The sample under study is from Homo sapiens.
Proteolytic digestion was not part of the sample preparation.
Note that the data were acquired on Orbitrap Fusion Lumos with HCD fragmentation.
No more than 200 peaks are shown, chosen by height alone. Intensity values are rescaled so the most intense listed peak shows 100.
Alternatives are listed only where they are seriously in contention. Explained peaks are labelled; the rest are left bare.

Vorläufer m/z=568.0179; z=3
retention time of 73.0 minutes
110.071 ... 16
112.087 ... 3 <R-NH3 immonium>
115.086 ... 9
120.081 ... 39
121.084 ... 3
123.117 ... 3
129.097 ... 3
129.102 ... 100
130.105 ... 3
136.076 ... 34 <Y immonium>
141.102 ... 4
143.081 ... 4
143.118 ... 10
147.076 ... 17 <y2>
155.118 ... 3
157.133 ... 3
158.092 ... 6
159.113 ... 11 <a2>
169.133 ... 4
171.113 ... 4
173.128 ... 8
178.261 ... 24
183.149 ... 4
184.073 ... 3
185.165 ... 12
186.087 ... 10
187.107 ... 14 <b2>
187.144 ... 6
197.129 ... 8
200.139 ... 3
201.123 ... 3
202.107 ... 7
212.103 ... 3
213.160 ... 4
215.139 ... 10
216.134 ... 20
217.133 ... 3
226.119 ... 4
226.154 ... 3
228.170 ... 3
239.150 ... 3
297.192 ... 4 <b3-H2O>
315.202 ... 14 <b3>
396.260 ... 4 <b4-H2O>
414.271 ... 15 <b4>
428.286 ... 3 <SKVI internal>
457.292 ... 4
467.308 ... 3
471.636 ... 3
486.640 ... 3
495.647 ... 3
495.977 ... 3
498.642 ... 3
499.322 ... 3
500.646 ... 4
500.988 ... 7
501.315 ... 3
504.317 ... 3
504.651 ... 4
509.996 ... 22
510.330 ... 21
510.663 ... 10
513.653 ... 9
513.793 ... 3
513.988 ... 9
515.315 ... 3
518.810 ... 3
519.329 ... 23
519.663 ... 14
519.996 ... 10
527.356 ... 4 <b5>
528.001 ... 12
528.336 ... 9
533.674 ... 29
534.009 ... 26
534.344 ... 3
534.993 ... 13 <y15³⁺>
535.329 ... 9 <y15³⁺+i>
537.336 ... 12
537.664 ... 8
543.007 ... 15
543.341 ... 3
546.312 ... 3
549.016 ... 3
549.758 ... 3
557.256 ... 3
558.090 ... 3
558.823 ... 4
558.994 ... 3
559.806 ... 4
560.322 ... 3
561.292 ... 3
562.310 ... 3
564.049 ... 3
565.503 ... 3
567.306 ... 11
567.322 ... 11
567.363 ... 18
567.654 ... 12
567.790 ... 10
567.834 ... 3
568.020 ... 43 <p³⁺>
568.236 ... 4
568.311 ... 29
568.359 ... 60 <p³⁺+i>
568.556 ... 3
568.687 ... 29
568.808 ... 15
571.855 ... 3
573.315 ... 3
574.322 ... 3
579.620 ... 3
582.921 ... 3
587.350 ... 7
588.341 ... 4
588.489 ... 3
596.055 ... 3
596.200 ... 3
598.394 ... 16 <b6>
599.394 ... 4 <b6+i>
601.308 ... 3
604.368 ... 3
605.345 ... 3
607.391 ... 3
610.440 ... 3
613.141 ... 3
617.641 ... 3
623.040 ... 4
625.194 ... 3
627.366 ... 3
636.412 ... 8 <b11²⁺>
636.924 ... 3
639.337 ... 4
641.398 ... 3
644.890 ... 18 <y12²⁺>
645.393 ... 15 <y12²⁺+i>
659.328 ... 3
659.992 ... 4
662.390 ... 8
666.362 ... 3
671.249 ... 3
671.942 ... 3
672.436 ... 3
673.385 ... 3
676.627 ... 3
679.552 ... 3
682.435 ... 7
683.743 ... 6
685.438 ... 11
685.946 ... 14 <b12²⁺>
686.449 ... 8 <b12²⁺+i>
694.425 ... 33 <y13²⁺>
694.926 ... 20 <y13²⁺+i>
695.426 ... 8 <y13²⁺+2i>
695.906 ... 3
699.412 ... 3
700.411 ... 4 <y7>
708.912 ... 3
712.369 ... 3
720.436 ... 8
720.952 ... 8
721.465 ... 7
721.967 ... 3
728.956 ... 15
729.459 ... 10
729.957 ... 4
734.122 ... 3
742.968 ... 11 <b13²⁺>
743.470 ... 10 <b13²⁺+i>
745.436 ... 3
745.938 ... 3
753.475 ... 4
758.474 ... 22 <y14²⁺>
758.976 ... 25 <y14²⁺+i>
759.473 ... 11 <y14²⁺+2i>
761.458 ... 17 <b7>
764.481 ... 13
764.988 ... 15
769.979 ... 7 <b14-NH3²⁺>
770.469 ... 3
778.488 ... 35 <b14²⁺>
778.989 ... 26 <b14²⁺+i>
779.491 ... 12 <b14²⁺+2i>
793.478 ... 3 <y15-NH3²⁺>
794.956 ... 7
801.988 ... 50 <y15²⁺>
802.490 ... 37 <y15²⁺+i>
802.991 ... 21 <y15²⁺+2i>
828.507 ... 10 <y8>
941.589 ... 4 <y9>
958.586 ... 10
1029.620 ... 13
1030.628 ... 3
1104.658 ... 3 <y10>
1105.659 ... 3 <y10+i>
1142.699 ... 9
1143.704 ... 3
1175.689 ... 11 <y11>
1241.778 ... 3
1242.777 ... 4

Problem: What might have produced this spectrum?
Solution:
#1 VSKVIAYLKRLVNAAG: 0.99